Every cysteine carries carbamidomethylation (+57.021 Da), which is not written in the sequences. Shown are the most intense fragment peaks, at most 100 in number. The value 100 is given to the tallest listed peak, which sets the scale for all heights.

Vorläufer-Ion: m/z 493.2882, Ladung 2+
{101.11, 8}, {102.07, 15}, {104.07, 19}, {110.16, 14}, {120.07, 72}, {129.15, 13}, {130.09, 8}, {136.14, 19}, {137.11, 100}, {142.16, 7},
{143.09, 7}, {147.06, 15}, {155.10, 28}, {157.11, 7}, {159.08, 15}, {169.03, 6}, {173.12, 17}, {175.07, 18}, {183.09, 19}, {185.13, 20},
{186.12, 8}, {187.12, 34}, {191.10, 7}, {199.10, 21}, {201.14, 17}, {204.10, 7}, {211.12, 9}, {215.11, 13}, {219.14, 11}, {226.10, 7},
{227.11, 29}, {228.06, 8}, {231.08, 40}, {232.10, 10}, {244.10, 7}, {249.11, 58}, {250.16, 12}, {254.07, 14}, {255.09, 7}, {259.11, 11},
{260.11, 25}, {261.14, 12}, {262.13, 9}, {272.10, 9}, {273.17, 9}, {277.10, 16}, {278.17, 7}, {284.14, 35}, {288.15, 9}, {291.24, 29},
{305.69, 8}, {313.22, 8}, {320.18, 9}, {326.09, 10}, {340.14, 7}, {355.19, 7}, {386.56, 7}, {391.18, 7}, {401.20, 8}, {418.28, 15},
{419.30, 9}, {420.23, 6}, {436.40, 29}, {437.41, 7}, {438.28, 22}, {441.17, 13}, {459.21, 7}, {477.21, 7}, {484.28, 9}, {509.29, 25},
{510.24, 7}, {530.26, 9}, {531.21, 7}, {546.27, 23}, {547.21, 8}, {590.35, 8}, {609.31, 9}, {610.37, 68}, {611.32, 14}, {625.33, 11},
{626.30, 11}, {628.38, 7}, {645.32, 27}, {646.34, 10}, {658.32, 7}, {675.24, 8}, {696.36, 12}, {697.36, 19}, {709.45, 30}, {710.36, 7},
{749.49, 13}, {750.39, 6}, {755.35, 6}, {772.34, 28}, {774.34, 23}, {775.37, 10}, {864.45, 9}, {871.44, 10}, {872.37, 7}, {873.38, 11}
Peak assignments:
y1-H2O+: 137.11
imm. F: 120.07
y5+: 610.37
a2+: 249.11
y6+: 709.45
y2+: 291.24
y1+: 155.10
y4+: 509.29
y3+: 438.28
b2+: 277.10
a1+: 102.07
y5+ 13C: 611.32
b2-H2O+: 259.11
y2-H2O+: 273.17
prec-H2O++: 484.28
b5-H2O+: 530.26
y5++: 305.69
y6++: 355.19
b4+: 477.21
b4-H2O+: 459.21
y4+ 13C: 510.24
y6+ 13C: 710.36
Best candidate: EFVTAFK(+8.01)K(+8.01)
Match probability: 99%
Other possibilities: none found
Molecular formula: C35[13C]12H72N6[15N]4O12
Precursor error: +0.3 ppm
Bonds covered: 6 of 7
Taxon: Homo sapiens

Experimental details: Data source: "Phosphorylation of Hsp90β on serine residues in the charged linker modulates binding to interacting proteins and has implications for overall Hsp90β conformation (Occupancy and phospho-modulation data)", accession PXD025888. Sample species: Homo sapiens. The data come from Orbitrap Fusion. Low-resolution MS/MS; allow 0.5 m/z on fragment masses.